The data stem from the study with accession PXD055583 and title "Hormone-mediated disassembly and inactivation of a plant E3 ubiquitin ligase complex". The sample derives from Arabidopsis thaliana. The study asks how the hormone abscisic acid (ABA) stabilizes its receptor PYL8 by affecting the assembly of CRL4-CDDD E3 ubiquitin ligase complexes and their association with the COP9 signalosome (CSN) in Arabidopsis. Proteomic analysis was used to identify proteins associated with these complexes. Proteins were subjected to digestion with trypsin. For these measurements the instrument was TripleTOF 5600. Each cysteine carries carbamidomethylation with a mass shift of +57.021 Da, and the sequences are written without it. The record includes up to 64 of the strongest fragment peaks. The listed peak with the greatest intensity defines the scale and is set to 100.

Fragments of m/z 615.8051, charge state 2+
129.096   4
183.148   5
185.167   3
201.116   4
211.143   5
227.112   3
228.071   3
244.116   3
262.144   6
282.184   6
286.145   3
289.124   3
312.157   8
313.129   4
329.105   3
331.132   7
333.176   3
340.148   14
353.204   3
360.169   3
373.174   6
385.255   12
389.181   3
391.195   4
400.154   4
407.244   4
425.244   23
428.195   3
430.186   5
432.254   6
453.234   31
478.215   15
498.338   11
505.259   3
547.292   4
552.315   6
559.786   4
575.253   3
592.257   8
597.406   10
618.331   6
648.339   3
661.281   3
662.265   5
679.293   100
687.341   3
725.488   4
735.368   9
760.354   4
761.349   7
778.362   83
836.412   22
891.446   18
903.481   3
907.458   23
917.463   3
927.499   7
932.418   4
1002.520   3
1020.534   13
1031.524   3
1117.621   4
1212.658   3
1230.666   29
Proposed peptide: [Gln->pyro-Glu]-QDIIVSNSEDK (confident)
Formula: C51H83N13O22 | Error: +14.7 ppm | Explained intensity: 54% | Observed mass: 1229.596 Da
Ions assigned:
y6 679.293
y7 778.362
b4 453.234
a4 425.244
y8 891.446
y4 478.215
b3 340.148
b7-H2O 735.368
a3 312.157
y5 592.257
y2 262.144
y3-H2O 373.174
y6-NH3 662.265
y7-H2O 760.354
y6-H2O 661.281